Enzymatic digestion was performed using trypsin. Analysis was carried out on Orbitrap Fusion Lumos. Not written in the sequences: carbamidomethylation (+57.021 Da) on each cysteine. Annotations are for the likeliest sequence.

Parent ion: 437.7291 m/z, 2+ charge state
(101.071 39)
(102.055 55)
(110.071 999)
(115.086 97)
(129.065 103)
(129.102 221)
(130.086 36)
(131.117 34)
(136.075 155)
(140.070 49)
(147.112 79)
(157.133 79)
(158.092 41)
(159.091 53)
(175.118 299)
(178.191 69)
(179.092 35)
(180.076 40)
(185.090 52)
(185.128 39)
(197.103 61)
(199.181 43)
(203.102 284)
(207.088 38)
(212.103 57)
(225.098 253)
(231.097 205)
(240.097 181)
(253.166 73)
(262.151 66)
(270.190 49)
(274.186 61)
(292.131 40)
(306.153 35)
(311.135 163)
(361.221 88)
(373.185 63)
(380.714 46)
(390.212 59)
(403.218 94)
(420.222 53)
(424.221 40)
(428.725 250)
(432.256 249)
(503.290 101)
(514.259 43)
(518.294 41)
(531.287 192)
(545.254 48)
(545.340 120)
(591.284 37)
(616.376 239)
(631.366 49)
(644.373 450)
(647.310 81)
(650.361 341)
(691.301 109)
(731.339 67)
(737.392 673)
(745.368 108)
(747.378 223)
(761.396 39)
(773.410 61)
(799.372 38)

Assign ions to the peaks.
175.12 = y(1) +R, 390.21 = y(3) +SQ, 503.29 = y(4) +L, 650.36 = y(5) +F, 737.39 = y(6) +S, 225.10 = b(2) +HS, 158.09 = y(1)-NH3, 373.19 = y(3)-NH3, 207.09 = b(2)-H2O, 197.10 = a(2), 428.73 = parent-H2O++, 101.07 = Imm-Q, 110.07 = Imm-H

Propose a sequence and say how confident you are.
HSFLSQR
Estimated confidence: near certain

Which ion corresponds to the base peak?
m/z 110.071 is due to Imm-H, that is, the immonium ion of histidine.

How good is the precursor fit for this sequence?
From the calculated m/z, 437.7301, an error of -2.3 ppm follows.

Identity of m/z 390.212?
m/z 390.212 is labelled y(3), which refers to the last 3 residues (SQR), charge 1+.